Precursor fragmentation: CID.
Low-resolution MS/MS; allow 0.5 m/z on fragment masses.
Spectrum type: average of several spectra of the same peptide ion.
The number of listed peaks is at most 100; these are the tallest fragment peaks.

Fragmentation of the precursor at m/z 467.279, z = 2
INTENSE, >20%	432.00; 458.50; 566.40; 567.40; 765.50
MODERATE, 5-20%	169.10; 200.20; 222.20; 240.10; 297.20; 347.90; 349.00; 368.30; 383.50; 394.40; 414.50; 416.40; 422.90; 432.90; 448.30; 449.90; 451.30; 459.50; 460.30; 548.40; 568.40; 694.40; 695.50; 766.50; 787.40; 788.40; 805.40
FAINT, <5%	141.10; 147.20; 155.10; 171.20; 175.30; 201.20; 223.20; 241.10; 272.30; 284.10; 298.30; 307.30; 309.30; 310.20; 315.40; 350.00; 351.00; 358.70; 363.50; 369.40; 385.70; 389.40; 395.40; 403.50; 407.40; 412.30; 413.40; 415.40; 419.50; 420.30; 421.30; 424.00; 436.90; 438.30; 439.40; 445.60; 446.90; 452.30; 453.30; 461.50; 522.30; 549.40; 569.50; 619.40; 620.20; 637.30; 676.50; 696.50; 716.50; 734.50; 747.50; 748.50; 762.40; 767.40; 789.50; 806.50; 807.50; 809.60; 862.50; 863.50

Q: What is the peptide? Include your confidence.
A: APAKPGPPAK
Assignment confidence: 99%

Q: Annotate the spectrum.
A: 141.10 [a2+]; 169.10 [b2+]; 200.20 [y2-H2O+]; 222.20 [b3-H2O+]; 240.10 [b3+]; 297.20 [y3-H2O+]; 347.90 [y7++]; 368.30 [b4+]; 369.40 [b4+ M+1]; 412.30 [y4+]; 413.40 [y4+ M+1]; 432.00 [y9++]; 448.30 [b5-NH3+]; 451.30 [y5-H2O+]; 458.50 [parent-H2O++]; 522.30 [b6+]; 566.40 [y6+]; 567.40 [y6+ M+1]; 619.40 [b7+]; 694.40 [y7+]; 695.50 [y7+ M+1]; 747.50 [y8-H2O+]; 748.50 [y8-H2O+ M+1]; 765.50 [y8+]; 766.50 [y8+ M+1]; 787.40 [b9+]; 788.40 [b9+ M+1]

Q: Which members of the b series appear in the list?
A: b2, b3, b4, b6, b7 and b9.

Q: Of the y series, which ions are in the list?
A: y4, y6, y7, y8 and y9.

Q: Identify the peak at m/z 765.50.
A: The signal at m/z 765.50 corresponds to y8+, namely the last 8 residues (AKPGPPAK), charge 1+.

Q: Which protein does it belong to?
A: Nucleolar and coiled-body phosphoprotein 1 (Nolc1, P41777), residues 205 to 214.